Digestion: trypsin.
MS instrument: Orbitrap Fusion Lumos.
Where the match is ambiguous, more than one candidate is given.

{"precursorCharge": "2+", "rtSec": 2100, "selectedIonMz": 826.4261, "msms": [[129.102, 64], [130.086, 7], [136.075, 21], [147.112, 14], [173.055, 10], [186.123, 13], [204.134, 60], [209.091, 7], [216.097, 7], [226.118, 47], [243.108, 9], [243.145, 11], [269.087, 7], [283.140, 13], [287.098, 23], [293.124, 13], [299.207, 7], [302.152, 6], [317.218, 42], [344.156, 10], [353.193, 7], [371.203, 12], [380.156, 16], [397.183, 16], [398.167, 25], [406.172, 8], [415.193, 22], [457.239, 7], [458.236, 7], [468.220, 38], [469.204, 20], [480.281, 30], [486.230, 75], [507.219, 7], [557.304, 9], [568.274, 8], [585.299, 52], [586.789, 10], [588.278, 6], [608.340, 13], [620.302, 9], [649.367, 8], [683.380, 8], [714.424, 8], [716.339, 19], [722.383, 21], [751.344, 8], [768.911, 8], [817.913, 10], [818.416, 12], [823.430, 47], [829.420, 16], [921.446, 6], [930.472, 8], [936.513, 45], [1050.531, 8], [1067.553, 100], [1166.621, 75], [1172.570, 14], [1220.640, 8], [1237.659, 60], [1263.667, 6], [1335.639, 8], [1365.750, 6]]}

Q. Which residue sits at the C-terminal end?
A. Lysine [K].

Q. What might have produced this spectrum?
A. DGNKAVMLTNQYLGK
Estimated confidence: 99%

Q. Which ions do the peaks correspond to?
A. 129.102 y(1)-H2O; 130.086 y(1)-NH3; 136.075 immonium Y; 147.112 y(1); 173.055 b(2); 186.123 y(2)-H2O; 204.134 y(2); 216.097 int(TN); 243.108 int(NQ); 243.145 int(NK); 269.087 b(3)-H2O; 287.098 b(3); 299.207 y(3)-H2O; 302.152 int(AVM); 317.218 y(3); 344.156 int(TNQ); 371.203 int(GNKA); 397.183 b(4)-H2O; 398.167 b(4)-NH3; 406.172 int(NQY); 415.193 b(4); 457.239 int(LTNQ); 458.236 a(5); 468.220 b(5)-H2O; 469.204 b(5)-NH3; 480.281 y(4); 486.230 b(5); 507.219 int(TNQY); 557.304 a(6); 568.274 b(6)-NH3; 585.299 b(6); 586.789 b(11)²⁺; 608.340 y(5); 683.380 y(12)²⁺; 716.339 b(7); 722.383 y(6); 768.911 y(14)²⁺; 817.913 precursor-NH3²⁺; 818.416 precursor-NH3²⁺ M+1; 823.430 y(7); 829.420 b(8); 930.472 b(9); 936.513 y(8); 1050.531 y(9)-NH3; 1067.553 y(9); 1166.621 y(10); 1172.570 b(11); 1220.640 y(11)-NH3; 1237.659 y(11); 1335.639 b(12); 1365.750 y(12)